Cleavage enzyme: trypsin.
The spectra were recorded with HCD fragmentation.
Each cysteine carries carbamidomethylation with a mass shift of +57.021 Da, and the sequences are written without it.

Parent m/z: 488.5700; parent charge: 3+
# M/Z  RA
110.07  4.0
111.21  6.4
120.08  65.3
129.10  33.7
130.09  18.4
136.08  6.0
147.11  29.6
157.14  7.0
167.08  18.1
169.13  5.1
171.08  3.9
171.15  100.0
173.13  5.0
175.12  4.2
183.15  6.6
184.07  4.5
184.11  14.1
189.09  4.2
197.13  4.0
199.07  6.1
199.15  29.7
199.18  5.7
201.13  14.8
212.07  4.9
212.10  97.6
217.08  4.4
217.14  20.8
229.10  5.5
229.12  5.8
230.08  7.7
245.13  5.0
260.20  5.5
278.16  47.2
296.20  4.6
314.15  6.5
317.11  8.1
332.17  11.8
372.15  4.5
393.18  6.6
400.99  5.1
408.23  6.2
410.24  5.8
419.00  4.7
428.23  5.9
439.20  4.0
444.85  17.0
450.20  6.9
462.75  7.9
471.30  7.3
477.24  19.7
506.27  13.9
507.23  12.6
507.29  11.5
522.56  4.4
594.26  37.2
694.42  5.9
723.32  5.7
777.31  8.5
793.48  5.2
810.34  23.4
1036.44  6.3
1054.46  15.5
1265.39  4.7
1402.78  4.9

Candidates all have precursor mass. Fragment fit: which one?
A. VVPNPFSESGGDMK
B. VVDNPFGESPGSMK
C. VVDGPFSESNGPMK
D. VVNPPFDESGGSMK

A, which is VVPNPFSESGGDMK.

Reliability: confident
Identified fragments: 147.11 (y1); 278.16 (y2); 393.18 (y3); 450.20 (y4); 507.23 (y5); 594.26 (y6); 810.34 (y8); 1054.46 (y10); 199.15 (b2); 296.20 (b3); 410.24 (b4); 507.29 (b5); 129.10 (y1-H2O); 130.09 (y1-NH3); 1036.44 (y10-H2O); 171.15 (a2); 169.13 (internal-VP-CO); 184.11 (internal-PN-CO); 189.09 (internal-SE-CO); 197.13 (internal-VP); 199.07 (internal-SE-H2O); 212.10 (internal-PN); 217.08 (internal-SE); 217.14 (internal-PF-CO); 230.08 (internal-GGD); 245.13 (internal-PF); 314.15 (internal-PFS-H2O); 317.11 (internal-SGGD); 332.17 (internal-PFS); 408.23 (internal-VPNP); 120.08 (F immonium)